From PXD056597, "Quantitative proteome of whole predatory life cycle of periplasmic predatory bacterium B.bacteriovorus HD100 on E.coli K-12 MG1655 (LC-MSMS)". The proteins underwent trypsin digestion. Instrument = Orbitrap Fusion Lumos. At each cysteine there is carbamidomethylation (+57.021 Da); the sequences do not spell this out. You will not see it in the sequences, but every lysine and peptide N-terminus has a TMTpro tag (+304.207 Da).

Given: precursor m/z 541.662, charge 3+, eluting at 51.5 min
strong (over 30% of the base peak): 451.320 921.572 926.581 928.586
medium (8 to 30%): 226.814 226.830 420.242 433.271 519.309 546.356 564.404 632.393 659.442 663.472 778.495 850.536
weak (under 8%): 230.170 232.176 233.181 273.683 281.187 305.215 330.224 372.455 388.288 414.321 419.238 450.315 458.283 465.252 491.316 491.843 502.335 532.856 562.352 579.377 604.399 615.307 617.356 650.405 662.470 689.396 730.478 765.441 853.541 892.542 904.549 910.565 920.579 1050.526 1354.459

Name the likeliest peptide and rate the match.
QLIAQGEQK [0.99]

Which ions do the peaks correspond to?
- intact tag, 305.215
- b1, 433.271
- y1, 451.320
- b2, 546.356
- y2-NH3, 562.352
- y2, 579.377
- b3, 659.442
- b4, 730.478
- y4, 765.441

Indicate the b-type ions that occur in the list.
b1, b2, b3 and b4.